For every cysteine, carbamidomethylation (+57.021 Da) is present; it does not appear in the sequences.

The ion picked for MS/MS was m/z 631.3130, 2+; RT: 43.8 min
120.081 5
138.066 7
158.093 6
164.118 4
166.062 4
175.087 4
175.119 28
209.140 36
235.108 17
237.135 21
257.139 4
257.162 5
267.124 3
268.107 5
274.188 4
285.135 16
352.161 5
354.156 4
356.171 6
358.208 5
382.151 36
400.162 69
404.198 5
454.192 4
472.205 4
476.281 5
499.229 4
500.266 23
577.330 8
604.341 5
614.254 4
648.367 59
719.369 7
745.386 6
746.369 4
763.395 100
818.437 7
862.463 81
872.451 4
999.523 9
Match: DFHVDATTTVR, probability 0.99
Precursor mass error: +1.3 ppm; Intensity explained: 88%; Backbone bonds with an ion: 8 of 10; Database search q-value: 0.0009; Neutral mass: 1260.611 Da; Termini: one end was not made by the enzyme
Identified fragments: 120.081 is Imm-F, 158.093 is y1-NH3, 175.119 is y1, 209.140 is HV-CO internal, 235.108 is a2, 237.135 is HV internal, 257.139 is FH-CO internal, 257.162 is y2-NH3, 274.188 is y2, 285.135 is FH internal, 352.161 is HVD internal, 358.208 is y3-NH3, 382.151 is b3-H2O, 400.162 is b3, 476.281 is y4, 499.229 is b4, 500.266 is y9++, 577.330 is y5, 614.254 is b5, 648.367 is y6, 745.386 is y7-H2O, 746.369 is y7-NH3, 763.395 is y7, 862.463 is y8, 999.523 is y9

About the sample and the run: Enzyme used for proteolysis: trypsin. Data were collected with HCD fragmentation on Q Exactive.